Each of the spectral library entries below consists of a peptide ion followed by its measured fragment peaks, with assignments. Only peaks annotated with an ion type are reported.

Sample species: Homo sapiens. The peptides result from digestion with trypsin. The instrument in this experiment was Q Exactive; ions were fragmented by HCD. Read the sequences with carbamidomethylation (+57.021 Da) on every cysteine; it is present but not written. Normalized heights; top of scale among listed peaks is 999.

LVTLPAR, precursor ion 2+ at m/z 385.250
[
• 70.066(88) = Imm-P
• 72.081(355) = Imm-V
• 86.097(912) = Imm-L/I
• 112.087(15) = Imm-R-NH3
• 141.102(22) = PA-CO internal
• 158.092(21) = y(1)-NH3
• 169.097(62) = PA internal
• 173.128(47) = VT-CO internal
• 175.119(238) = y(1)
• 183.113(18) = VT-H2O internal
• 185.164(832) = a(2)
• 187.144(120) = TL-CO internal
• 197.129(19) = TL-H2O internal
• 201.123(43) = VT internal
• 213.159(179) = b(2)
• 215.139(29) = TL internal
• 229.129(31) = y(2)-NH3
• 246.156(13) = y(2)
• 296.196(48) = b(3)-H2O
• 314.207(28) = b(3)
• 319.702(18) = y(6)-H2O(2+)
• 325.197(24) = y(3)-H2O
• 326.181(298) = y(3)-NH3
• 343.208(323) = y(3)
• 439.266(16) = y(4)-NH3
• 456.293(112) = y(4)
• 539.326(24) = y(5)-H2O
• 557.339(999) = y(5)
• 638.400(37) = y(6)-H2O
• 656.408(122) = y(6)
]
Certainty: confident